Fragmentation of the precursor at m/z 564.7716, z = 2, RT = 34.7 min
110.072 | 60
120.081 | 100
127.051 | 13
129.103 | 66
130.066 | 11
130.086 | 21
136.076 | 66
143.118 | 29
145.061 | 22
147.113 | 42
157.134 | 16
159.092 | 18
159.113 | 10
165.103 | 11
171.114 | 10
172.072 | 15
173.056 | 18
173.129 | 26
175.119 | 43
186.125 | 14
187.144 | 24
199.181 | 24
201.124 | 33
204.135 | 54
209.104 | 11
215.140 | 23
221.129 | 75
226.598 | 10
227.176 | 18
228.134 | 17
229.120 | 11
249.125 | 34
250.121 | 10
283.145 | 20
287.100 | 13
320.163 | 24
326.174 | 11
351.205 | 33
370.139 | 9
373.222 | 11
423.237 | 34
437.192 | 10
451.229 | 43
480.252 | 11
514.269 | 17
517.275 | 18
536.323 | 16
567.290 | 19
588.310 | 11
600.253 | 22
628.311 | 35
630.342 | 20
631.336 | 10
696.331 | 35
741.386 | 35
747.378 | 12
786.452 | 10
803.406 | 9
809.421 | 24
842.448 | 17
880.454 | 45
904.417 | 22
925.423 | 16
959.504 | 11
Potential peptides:
  DGNTLNYFGK, probability 0.99
Modifications: none; Chemical formula: C50H73N13O17; Monoisotopic mass: 1127.5247 Da; Precursor mass error: +3.5 ppm; Bond coverage: 7 of 9; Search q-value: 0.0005; Precursor neutral mass: 1127.529 Da; Peptide ends: one end was not made by the enzyme
Explained peaks: [(147.113, "y1"), (204.135, "y2"), (351.205, "y3"), (514.269, "y4"), (628.311, "y5"), (842.448, "y7"), (173.056, "b2"), (287.100, "b3"), (129.103, "y1-H2O"), (130.086, "y1-NH3"), (186.125, "y2-H2O"), (370.139, "b4-H2O"), (145.061, "a2"), (120.081, "F immonium"), (136.076, "Y immonium")]

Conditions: Biological source: Arabidopsis thaliana. The study asks how state transitions affect thylakoid protein turnover in Arabidopsis. In vivo 15N labelling was used to measure turnover rates in wild type Col-0 and in stn7-1 and tap38-1 knockout mutants, which are locked in State I and State II respectively. Only two wild-type runs, at labelling time points T0 and T1, are present here. The sample: strain: Col-0; genotype: wild type; treatment: 15N metabolic labelling. The digesting enzyme was trypsin. Instrument: Orbitrap Exploris 240, HCD.